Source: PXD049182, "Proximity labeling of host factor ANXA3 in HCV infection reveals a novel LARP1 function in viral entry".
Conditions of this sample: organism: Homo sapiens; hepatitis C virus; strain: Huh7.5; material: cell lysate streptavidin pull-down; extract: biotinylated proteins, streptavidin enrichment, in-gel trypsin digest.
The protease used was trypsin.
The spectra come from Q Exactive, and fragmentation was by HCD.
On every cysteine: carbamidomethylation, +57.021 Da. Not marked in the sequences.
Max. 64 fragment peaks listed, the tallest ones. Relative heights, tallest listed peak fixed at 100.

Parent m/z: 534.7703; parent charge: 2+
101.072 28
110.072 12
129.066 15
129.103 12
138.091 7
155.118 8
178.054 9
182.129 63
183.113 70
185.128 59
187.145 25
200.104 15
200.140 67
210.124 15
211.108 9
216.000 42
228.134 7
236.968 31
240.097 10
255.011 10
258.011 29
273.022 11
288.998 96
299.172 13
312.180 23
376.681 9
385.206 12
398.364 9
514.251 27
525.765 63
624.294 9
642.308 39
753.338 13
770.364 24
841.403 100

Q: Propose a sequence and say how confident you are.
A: QVAQQEAER(+10)
Confidence in the match: near certain

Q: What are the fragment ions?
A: 101.07: a1 | 185.13: y1 | 200.10: AQ internal | 200.14: a2 | 210.12: b2-H2O | 211.11: b2-NH3 | 228.13: b2 | 299.17: b3 | 376.68: y6-H2O++ | 385.21: y3 | 514.25: y4 | 525.77: precursor-H2O++ | 624.29: y5-H2O | 642.31: y5 | 753.34: y6-NH3 | 770.36: y6 | 841.40: y7

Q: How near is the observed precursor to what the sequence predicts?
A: Taking 534.7690 as the calculated m/z, the error equals +2.4 ppm.

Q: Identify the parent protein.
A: Prohibitin 1 (PHB1, P35232, Homo sapiens), residues 187 to 195.

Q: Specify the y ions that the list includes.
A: y1, y3, y4, y5, y6 and y7.